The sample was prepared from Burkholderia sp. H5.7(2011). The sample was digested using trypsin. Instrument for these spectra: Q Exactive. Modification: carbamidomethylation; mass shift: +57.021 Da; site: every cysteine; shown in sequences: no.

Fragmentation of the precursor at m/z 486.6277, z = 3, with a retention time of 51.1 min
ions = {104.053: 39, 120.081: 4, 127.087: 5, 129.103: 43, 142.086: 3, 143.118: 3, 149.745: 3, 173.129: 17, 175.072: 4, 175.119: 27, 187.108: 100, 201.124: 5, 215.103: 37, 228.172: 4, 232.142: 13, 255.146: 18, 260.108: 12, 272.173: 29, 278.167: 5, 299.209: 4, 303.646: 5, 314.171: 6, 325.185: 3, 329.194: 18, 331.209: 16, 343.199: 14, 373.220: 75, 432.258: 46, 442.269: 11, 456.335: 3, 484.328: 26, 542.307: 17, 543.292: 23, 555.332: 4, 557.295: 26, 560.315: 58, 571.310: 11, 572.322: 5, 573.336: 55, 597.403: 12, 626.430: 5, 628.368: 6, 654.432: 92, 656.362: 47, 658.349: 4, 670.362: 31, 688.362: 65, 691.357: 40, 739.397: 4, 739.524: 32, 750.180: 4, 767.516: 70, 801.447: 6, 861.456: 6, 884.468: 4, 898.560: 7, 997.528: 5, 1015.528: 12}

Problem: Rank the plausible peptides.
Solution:
1) RLTLLGLMQTVGR: 0.99

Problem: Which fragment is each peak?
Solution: 104.053 -> imm M | 127.087 -> b2-NH3++ | 173.129 -> TV-CO internal | 175.119 -> y1 | 201.124 -> TV internal | 232.142 -> y2 | 260.108 -> MQ internal | 299.209 -> b5++ | 331.209 -> y3 | 432.258 -> y4 | 484.328 -> b4 | 542.307 -> y5-H2O | 543.292 -> y5-NH3 | 555.332 -> b10-H2O++ | 560.315 -> y5 | 597.403 -> b5 | 654.432 -> b6 | 691.357 -> y6 | 739.524 -> a7 | 767.516 -> b7 | 861.456 -> y8 | 898.560 -> b8